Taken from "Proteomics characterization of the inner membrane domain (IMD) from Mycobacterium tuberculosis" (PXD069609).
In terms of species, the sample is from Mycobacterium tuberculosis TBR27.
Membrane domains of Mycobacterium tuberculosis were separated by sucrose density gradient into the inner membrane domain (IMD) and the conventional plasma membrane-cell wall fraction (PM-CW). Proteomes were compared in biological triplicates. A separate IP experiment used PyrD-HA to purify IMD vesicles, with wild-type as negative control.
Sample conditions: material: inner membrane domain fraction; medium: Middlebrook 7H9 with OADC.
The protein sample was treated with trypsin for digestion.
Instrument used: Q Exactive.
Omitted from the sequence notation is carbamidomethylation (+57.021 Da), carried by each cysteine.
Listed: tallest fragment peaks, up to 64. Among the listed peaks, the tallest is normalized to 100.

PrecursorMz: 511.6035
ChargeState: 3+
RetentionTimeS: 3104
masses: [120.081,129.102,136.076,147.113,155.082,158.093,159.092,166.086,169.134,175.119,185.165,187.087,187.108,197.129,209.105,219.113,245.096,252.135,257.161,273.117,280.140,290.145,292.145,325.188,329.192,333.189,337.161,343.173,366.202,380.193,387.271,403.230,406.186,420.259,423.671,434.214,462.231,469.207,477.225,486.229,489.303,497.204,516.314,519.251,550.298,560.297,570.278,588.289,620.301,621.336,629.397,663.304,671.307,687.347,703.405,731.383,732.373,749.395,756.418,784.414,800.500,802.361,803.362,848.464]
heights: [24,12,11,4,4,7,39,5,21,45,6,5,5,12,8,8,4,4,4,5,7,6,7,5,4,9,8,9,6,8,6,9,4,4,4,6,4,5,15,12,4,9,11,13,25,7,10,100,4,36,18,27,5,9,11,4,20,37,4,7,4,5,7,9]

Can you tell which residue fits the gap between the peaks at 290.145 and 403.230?
The spacing of 113.085 matches leucine or isoleucine (L/I), whose residue mass is 113.084.

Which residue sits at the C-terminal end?
Arginine, symbol R.

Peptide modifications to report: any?
No, nothing to report.

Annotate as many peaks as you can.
[(175.119, "y1+"), (290.145, "y2+"), (403.230, "y3+"), (550.298, "y4+"), (621.336, "y5+"), (749.395, "y6+"), (848.464, "y7+"), (731.383, "y14++"), (209.105, "b2+"), (280.140, "b3+"), (337.161, "b4+"), (434.214, "b5+"), (588.289, "b7+"), (343.173, "b8++"), (784.414, "b9+"), (158.093, "y1-NH3+"), (273.117, "y2-NH3+"), (732.373, "y6-NH3+"), (570.278, "b7-H2O+"), (560.297, "a7+"), (756.418, "a9+"), (155.082, "internal GP"), (169.134, "internal PV-CO"), (197.129, "internal PV"), (219.113, "internal AF"), (252.135, "internal GPP"), (325.188, "internal PVQ"), (120.081, "F immonium")]

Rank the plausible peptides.
AHAGPPGPVQAFIDR 99%
Probably co-isolated: KGDNAPM[+15.9949]AVIELVR (3+), giving y3+ 387.271, b5+ 486.229, y4+ 516.314, y5+ 629.397